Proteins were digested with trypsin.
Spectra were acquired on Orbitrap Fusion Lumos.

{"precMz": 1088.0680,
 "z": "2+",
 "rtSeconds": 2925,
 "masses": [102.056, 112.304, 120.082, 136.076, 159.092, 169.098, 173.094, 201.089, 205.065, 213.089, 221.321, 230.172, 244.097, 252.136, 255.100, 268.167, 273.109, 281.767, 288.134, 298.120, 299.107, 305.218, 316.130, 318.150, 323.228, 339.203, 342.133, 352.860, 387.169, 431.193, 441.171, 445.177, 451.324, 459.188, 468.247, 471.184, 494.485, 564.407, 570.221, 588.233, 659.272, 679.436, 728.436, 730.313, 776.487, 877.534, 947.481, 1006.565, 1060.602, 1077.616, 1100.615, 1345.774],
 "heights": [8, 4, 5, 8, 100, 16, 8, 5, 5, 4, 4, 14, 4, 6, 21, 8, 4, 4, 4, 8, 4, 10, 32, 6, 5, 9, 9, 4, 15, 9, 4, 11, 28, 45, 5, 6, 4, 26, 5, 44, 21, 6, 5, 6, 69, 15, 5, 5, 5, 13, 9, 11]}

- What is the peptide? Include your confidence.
  (+42.01)-TEWEAATPAVAETPDIK(+304.21) - 99%

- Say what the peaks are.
  451.32 is y1 +K(+304.21); 564.41 is y2 +I; 679.44 is y3 +D; 776.49 is y4 +P; 877.53 is y5 +T; 1006.57 is y6 +E; 1077.62 is y7 +A; 273.11 is b2 +(+42.01)-TE; 459.19 is b3 +W; 588.23 is b4 +E; 659.27 is b5 +A; 730.31 is b6 +A; 1060.60 is y7-17; 255.10 is b2-18; 570.22 is b4-18; 431.19 is a3; 169.10 is int PA; 173.09 is int AT; 201.09 is int EA; 213.09 is int PD; 268.17 is int PAV; 288.13 is int EW-28; 298.12 is int EW-18; 316.13 is int EW; 339.20 is int PAVA; 387.17 is int WEA; 445.18 is int EWE; 468.25 is int PAVAE; 102.06 is Imm-E; 159.09 is Imm-W; 305.22 is cleaved tag

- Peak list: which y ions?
  y1, y2, y3, y4, y5, y6 and y7.